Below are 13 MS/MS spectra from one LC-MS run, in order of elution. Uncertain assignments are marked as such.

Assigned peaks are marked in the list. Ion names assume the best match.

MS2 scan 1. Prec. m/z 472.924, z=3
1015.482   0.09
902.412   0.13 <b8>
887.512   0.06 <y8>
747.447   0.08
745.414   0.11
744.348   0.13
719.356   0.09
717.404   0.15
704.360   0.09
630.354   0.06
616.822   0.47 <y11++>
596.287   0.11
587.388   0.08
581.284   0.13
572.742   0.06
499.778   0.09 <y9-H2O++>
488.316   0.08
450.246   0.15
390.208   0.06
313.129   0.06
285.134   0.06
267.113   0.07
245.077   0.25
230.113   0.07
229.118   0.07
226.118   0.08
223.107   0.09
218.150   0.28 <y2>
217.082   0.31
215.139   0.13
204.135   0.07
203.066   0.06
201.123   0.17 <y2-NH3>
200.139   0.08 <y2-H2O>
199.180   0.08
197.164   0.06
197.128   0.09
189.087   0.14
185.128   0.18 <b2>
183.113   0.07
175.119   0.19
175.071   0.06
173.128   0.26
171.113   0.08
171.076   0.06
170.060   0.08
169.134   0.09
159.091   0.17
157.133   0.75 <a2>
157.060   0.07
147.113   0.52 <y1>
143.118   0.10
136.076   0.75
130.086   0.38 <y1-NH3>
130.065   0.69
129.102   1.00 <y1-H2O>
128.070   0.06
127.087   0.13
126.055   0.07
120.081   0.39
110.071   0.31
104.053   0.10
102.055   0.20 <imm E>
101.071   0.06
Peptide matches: {"ALSEEDKEALIAK": "90%"}
Explained intensity: 38% | Neutral mass: 1415.750 Da

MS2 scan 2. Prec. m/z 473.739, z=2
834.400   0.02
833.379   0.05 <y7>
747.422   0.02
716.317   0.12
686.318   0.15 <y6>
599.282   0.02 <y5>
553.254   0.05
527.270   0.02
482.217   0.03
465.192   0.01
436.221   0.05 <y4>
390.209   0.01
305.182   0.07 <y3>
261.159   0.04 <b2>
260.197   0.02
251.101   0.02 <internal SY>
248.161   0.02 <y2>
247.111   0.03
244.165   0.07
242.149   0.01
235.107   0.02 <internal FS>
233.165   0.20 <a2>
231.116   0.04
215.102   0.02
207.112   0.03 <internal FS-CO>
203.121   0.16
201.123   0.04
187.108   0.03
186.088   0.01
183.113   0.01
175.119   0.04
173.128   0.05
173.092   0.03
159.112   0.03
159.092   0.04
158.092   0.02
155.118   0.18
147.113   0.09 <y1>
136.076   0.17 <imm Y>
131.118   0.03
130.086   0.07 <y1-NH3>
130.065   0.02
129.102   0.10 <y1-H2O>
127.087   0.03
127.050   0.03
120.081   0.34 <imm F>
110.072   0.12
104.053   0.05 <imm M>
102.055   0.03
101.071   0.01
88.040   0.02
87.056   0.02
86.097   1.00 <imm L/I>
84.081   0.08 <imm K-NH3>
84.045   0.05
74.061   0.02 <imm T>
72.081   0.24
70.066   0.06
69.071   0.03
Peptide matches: {"IFSYMGTK": "99%"}
Explained intensity: 59% | Neutral mass: 945.463 Da

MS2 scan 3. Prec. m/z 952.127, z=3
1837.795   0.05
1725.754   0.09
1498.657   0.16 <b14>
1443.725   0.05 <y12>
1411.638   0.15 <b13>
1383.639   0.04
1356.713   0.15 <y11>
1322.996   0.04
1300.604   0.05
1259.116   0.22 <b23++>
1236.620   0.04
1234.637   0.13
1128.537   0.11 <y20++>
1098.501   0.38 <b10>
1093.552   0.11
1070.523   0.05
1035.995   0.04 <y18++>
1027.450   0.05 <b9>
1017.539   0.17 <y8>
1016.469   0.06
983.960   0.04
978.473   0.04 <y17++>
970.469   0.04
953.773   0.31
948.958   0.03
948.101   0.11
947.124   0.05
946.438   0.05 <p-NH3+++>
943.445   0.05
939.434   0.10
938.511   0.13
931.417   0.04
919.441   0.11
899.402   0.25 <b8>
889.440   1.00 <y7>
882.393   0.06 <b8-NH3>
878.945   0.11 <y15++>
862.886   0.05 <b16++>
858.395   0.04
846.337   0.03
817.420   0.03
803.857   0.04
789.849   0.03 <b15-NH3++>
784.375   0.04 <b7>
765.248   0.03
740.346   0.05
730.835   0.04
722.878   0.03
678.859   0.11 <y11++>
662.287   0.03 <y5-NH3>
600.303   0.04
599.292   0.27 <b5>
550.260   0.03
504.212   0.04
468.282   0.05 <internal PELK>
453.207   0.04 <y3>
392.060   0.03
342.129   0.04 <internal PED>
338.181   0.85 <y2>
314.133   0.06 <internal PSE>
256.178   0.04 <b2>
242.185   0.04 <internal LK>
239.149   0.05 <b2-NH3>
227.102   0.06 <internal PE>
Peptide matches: {"VRPMDGQDQAPSESPELKPLPEDYR": "99%"}
Explained intensity: 70% | Neutral mass: 2853.359 Da

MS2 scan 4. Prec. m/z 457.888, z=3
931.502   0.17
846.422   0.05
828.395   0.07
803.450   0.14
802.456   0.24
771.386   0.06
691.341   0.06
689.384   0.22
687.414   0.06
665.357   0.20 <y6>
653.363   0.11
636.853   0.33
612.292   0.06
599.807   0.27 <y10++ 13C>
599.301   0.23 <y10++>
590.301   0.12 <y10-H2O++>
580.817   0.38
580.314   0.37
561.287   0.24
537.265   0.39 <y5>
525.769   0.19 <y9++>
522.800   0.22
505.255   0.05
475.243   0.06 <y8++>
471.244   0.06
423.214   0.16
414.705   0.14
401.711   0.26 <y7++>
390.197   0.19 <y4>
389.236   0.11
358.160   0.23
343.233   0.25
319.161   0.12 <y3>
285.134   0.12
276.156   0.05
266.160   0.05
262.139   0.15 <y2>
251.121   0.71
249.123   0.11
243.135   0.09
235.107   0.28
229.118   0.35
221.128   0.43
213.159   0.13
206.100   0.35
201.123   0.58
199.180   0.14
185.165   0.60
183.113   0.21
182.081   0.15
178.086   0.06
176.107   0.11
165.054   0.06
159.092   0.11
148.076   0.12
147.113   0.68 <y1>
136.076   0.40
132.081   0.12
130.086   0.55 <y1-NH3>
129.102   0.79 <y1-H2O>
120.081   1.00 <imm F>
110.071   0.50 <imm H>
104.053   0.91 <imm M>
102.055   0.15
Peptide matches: {"[Carbamyl]-MFTFHKFAGDK": "99%"}
Explained intensity: 42% | Neutral mass: 1370.642 Da

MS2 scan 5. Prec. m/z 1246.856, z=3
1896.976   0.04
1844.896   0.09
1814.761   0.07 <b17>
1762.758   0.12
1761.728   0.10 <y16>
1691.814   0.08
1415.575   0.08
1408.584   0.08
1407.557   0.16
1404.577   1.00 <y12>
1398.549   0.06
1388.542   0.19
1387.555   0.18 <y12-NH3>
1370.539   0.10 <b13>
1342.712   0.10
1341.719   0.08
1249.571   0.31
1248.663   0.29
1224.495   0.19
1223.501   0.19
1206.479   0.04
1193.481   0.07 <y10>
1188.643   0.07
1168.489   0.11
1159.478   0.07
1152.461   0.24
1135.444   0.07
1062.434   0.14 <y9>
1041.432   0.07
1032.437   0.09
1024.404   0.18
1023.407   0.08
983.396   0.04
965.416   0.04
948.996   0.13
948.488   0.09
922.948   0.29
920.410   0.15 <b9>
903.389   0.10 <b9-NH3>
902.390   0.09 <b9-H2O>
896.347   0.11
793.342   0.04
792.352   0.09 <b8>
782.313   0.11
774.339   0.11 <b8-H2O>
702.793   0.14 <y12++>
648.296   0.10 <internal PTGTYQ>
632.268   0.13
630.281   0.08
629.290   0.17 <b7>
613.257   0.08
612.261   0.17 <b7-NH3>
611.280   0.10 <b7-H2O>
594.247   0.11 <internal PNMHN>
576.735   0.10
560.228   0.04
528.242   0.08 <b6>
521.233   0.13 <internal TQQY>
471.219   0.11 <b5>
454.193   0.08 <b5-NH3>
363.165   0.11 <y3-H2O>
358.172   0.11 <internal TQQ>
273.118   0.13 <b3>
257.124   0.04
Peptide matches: {"TGNPTGTYQN[Deamidated]GYDSTQQYGSNVPNMHNGMNQQAY": "80%"}
Neutral mass: 3737.546 Da

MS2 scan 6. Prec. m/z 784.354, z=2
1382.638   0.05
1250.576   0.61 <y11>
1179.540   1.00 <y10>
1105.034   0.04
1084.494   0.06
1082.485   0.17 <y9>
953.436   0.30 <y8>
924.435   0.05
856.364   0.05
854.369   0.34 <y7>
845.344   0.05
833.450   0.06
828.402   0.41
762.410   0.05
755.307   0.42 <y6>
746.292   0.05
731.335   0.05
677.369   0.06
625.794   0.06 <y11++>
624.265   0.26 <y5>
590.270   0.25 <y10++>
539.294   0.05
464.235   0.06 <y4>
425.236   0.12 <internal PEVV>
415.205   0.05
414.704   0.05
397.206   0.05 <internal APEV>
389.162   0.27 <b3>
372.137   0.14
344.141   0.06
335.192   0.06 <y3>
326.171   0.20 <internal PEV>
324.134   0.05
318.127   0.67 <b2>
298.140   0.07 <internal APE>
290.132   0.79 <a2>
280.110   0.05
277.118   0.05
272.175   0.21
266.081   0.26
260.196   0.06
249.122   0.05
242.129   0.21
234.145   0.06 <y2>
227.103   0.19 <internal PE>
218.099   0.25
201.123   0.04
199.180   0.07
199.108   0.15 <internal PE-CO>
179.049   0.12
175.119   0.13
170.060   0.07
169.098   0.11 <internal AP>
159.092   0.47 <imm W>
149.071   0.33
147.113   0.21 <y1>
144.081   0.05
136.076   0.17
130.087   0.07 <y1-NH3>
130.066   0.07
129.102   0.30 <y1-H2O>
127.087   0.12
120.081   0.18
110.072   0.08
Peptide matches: {"WMAPEVVMC[Carbamidomethyl]ETSK": "99%"}
Explained intensity: 65% | Neutral mass: 1566.693 Da

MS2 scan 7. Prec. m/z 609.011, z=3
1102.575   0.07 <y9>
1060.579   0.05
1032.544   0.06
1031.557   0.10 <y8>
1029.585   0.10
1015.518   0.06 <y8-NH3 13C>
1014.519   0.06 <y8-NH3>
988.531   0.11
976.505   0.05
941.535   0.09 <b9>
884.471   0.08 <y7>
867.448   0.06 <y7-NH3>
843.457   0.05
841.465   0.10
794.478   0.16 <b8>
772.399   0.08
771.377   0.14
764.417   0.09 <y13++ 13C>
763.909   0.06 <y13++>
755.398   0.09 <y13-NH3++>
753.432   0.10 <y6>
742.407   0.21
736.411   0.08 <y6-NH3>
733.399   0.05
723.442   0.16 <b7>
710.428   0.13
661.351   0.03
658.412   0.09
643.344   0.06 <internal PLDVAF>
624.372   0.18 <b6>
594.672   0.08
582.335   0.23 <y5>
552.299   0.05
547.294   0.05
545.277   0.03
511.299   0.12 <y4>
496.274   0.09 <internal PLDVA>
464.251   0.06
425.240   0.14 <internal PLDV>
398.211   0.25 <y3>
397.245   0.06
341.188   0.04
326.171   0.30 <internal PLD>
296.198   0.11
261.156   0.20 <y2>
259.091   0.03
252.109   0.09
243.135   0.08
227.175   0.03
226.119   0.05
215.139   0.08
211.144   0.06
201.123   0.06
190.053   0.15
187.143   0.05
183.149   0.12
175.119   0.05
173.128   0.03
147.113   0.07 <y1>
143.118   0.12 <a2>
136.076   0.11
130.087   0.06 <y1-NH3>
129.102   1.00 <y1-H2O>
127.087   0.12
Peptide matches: {"GLKPLDVAFMK[Carbamyl]AIHNK": "95%"}
Explained intensity: 59% | Neutral mass: 1824.011 Da

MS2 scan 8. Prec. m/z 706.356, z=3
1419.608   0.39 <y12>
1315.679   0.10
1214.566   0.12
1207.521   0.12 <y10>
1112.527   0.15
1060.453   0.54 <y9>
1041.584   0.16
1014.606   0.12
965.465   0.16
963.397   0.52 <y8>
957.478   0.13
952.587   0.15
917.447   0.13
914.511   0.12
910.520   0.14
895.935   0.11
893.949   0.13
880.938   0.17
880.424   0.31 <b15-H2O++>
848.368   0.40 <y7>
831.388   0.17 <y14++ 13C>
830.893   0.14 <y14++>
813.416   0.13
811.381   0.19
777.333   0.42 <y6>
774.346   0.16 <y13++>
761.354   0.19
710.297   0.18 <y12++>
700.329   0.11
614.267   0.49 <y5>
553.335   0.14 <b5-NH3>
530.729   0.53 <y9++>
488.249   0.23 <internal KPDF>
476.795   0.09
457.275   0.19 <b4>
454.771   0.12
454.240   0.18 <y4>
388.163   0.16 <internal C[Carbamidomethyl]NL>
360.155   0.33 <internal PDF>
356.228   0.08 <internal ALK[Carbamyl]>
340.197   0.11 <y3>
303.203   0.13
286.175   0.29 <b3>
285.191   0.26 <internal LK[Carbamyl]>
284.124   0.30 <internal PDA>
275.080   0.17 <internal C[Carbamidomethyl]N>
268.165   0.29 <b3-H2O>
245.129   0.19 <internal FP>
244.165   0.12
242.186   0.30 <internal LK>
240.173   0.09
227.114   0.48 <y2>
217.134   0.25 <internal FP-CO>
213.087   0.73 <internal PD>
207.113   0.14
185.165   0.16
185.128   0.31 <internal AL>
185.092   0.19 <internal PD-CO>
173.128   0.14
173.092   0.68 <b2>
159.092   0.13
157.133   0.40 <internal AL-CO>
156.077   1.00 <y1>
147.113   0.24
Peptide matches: {"TALK[Carbamyl]LKPDFPDAYC[Carbamidomethyl]NLAH": "98%"}
Explained intensity: 75% | Neutral mass: 2116.046 Da

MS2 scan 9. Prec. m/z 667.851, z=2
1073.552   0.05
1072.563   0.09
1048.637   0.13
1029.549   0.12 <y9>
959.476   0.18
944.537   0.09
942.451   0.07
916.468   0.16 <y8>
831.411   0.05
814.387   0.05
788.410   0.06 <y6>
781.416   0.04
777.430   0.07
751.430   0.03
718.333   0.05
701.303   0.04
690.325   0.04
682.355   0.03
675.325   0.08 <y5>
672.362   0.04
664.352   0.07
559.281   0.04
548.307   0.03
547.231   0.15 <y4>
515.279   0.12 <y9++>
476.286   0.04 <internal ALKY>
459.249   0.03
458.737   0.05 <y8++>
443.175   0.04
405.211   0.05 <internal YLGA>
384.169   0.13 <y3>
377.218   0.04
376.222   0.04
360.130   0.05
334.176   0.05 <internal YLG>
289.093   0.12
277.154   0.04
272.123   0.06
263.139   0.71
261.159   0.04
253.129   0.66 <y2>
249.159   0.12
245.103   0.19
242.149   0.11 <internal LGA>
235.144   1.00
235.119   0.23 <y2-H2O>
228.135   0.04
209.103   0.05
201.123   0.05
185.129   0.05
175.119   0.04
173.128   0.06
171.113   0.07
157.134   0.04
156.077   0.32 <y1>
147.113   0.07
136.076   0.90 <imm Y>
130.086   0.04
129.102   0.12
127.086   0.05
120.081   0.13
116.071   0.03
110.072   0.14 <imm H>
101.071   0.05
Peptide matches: {"[Carbamyl]-VYLGALKYMPH": "95%"}
Explained intensity: 42% | Neutral mass: 1333.687 Da

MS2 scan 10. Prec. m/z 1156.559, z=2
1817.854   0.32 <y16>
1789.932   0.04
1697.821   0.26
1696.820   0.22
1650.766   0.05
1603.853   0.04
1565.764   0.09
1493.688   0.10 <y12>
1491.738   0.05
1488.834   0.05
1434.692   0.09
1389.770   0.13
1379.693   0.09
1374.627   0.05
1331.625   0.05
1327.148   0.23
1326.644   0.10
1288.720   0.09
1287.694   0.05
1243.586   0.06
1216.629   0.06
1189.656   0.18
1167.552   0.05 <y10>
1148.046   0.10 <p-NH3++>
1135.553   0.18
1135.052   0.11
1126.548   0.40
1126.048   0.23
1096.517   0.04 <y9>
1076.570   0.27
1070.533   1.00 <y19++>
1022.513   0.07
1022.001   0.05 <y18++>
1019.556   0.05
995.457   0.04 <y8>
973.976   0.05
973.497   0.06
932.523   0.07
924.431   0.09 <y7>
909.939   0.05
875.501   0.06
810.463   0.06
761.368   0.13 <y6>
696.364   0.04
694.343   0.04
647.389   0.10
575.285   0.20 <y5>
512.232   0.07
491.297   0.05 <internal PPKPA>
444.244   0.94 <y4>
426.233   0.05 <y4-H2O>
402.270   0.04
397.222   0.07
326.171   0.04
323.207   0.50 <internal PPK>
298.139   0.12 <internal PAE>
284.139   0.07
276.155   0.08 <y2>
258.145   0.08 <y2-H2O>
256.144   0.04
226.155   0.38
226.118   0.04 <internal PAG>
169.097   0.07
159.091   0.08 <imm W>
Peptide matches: {"[Carbamyl]-EPPKPAGVYYATAYWMPAEK": "99%"}
Explained intensity: 47% | Neutral mass: 2311.103 Da

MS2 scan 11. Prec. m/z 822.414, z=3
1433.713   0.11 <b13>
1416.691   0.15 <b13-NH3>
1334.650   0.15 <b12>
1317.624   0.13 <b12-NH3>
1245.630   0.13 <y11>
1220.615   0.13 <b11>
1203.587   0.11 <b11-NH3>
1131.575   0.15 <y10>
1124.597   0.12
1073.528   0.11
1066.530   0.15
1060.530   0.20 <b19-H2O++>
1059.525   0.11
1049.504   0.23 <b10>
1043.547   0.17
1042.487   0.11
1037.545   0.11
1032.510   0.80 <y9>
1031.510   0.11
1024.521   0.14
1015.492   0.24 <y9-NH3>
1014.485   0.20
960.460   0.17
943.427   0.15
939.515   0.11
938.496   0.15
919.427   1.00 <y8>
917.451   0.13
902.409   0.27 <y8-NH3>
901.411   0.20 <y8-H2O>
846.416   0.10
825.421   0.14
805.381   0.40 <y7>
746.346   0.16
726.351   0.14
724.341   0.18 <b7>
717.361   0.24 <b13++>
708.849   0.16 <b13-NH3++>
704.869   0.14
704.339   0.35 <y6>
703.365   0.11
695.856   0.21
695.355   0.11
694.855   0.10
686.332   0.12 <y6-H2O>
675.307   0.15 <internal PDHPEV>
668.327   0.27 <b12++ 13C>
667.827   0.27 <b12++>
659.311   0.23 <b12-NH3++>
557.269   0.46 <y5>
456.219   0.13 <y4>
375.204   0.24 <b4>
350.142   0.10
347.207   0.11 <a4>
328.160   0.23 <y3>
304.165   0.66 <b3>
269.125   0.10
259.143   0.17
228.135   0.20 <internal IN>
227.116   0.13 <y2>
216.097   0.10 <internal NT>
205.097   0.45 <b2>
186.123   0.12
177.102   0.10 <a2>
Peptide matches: {"FGVAPDHPEVK[Carbamyl]NVINTFTQTAH": "99%"}
Explained intensity: 71% | Neutral mass: 2464.220 Da

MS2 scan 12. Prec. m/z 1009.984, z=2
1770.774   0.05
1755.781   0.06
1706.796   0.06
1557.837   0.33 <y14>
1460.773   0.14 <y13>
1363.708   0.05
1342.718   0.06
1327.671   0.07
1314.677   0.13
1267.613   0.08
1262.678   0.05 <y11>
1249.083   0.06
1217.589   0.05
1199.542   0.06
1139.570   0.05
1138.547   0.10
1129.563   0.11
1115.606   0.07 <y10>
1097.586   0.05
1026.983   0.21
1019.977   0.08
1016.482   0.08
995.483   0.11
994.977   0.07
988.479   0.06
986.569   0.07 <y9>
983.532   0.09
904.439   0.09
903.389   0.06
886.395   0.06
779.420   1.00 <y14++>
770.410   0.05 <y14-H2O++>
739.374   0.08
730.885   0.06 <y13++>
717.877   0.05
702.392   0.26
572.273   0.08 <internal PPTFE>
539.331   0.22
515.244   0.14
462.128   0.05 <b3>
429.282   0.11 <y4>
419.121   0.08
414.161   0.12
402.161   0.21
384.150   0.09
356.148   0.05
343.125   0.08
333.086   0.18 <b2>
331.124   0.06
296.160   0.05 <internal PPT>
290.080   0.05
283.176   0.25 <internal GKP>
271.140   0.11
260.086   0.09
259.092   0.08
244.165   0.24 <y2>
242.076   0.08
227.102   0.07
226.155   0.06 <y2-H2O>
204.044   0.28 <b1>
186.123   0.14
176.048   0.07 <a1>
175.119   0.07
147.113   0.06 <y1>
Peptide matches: {"[Carbamyl]-C[Carbamidomethyl]EEPPTFEAMELIGKPK": "99%"}
Explained intensity: 44% | Neutral mass: 2017.953 Da

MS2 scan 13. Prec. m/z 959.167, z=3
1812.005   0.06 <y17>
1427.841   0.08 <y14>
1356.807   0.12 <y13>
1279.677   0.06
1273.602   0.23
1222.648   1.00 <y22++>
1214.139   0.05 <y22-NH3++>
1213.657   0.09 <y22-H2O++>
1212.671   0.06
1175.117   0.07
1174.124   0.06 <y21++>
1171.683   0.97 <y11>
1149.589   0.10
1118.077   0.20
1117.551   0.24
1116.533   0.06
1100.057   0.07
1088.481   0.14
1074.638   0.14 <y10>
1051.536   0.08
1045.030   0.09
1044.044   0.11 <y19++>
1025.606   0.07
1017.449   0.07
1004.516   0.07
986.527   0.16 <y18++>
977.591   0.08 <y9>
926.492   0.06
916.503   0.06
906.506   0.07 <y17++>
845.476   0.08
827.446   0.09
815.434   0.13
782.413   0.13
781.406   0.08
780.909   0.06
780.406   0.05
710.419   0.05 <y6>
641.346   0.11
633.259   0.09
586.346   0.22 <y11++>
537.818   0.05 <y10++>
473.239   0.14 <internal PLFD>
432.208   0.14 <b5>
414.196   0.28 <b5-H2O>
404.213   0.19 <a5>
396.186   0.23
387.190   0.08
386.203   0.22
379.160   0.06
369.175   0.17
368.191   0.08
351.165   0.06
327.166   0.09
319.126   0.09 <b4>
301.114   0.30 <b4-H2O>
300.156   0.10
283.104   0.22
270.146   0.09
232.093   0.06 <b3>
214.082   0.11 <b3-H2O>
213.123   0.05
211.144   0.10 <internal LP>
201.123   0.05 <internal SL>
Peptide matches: {"SGSSLPLFDC[Carbamidomethyl]PTWAGKPPPGLHLDVVK": "99%"}
Explained intensity: 55% | Neutral mass: 2874.479 Da

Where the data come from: Material from Homo sapiens was analysed. Recorded for this sample: strain: LoVo. Which fragmentation method? HCD.